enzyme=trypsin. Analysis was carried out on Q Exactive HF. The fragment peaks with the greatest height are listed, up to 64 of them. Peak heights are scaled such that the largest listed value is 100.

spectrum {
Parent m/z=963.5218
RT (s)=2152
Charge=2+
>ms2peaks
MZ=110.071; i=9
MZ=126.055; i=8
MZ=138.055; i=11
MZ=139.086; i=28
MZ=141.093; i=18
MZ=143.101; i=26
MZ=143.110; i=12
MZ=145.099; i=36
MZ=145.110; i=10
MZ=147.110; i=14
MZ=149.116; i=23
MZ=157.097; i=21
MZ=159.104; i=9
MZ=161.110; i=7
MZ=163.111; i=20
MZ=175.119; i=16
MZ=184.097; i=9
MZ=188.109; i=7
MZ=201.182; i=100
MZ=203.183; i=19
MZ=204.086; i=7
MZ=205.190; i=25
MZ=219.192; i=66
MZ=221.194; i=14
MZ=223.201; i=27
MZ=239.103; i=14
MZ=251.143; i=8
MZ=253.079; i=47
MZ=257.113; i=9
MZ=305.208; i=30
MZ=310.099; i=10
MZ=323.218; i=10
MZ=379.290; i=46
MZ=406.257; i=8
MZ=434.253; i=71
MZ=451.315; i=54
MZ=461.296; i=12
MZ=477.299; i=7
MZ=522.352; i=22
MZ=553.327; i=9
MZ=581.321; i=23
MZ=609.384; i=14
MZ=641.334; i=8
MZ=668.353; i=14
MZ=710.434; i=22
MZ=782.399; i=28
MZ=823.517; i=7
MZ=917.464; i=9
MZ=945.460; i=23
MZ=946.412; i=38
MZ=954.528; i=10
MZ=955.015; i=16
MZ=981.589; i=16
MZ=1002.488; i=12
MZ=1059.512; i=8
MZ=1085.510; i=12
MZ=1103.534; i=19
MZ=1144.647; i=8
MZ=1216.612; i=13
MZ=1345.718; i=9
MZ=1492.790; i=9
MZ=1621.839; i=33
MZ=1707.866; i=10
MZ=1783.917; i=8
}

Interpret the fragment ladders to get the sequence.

Taking the precursor at m/z 963.5218 with its charge of 2+, we get a neutral mass of 1925.029 Da.

Reading the y ions from the C-terminus, with water plus a proton (19.018) as the start:
y1 451.315: +432.297 = K(+304.21)
y2 522.352: +71.037 = A
y3 609.384: +87.032 = S
y4 710.434: +101.050 = T
y5 823.517: +113.083 = L/I
y7 981.589: +158.072 = a gap that could be A + S, or G + T
y8 1144.647: +163.058 = Y
y10 1345.718: +201.071 = a gap that could be N + S
y11 1492.790: +147.072 = F
The whole peptide (MH+) lies 433.25 above the last y ion, matching E with the terminal +304.21

Starting from a proton (1.007), the b series reads from the N-terminus:
b1 434.253: +433.246 = E with the terminal +304.21
b2 581.321: +147.068 = F
b3 668.353: +87.032 = S
b4 782.399: +114.046 = N
b5 945.460: +163.061 = Y
b6 1002.488: +57.028 = G
b7 1103.534: +101.046 = T
b8 1216.612: +113.078 = L/I

[iTRAQ8plex]-EFSNYGTITSAK[iTRAQ8plex] is the matched peptide, and its calculated mass is 1925.036 Da. The ladders do not distinguish L from I.

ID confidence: near certain
Matched peaks:
- 451.315: y1
- 522.352: y2
- 609.384: y3
- 710.434: y4
- 823.517: y5
- 981.589: y7
- 1144.647: y8
- 1345.718: y10
- 1492.790: y11
- 434.253: b1
- 581.321: b2
- 668.353: b3
- 782.399: b4
- 945.460: b5
- 1002.488: b6
- 1103.534: b7
- 1216.612: b8
- 1085.510: b7-H2O
- 406.257: a1
- 553.327: a2
- 917.464: a5
- 955.015: p-NH3²⁺